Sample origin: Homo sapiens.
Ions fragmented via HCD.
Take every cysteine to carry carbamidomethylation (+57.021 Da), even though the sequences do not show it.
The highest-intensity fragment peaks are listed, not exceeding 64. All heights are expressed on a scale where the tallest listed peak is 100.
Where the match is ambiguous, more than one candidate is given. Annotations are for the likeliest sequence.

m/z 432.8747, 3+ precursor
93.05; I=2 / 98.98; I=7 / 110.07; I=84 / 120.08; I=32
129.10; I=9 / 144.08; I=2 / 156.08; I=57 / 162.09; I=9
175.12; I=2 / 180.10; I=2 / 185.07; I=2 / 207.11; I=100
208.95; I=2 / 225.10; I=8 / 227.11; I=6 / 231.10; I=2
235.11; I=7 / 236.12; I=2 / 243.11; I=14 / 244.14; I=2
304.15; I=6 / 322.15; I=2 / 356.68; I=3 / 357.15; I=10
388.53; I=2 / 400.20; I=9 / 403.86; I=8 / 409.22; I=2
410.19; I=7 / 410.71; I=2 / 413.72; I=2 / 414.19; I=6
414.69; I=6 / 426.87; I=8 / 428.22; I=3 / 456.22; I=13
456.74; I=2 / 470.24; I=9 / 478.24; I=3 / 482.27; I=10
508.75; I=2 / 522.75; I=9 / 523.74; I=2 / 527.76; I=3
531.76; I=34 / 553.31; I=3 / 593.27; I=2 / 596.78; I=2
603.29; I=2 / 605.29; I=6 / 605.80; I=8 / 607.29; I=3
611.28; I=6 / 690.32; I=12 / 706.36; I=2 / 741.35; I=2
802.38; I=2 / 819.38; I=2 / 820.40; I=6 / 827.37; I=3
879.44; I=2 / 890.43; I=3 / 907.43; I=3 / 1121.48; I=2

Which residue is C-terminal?
Histidine, H.

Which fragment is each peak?
156.08	y1
243.11	y2
357.15	y3
470.24	y4
607.29	y5
304.15	y5^2+
819.38	y7
410.19	y7^2+
531.76	y9^2+
605.29	y10^2+
403.86	y10^3+
235.11	b2
478.24	b4
690.32	b6
827.37	b7
414.19	b7^2+
527.76	b9^2+
225.10	y2-H2O
522.75	y9-H2O^2+
596.78	y10-NH3^2+
207.11	a2
426.87	p-H2O^3+
244.14	internal SR
456.22	internal SRPD
110.07	immonium H
120.08	immonium F
414.69	b7^2+ isotope
605.80	y10^2+ isotope

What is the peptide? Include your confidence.
SFSRPDHLNSH
Reliability: almost certain